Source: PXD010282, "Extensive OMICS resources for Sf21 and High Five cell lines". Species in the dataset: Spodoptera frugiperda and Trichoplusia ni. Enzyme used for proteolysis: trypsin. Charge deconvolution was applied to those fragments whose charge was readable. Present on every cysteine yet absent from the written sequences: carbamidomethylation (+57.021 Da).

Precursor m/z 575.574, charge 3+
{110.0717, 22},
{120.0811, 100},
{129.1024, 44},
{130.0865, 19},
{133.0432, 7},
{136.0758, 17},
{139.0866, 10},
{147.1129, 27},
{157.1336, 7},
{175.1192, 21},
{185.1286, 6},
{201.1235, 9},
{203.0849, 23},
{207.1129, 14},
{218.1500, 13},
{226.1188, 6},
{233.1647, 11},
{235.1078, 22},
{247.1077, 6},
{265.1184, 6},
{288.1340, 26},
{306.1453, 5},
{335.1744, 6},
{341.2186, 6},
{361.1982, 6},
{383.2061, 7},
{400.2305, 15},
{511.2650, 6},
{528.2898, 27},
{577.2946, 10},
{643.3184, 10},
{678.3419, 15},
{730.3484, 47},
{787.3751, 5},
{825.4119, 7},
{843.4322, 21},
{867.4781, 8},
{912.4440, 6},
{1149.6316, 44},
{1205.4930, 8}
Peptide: MM[+15.9949]QLCEESHEVGMK (prob. 65%); M[+15.9949]MQLCEESHEVGMK (prob. 25%)
Species: Spodoptera frugiperda
Ions assigned (top candidate): 110.0717 is imm(H) | 129.1024 is y1-H2O+ | 130.0865 is y1-NH3+ | 133.0432 is imm(C(cam)) | 147.1129 is y1+ | 335.1744 is y3+ | 787.3751 is y7+ | 1205.4930 is y10+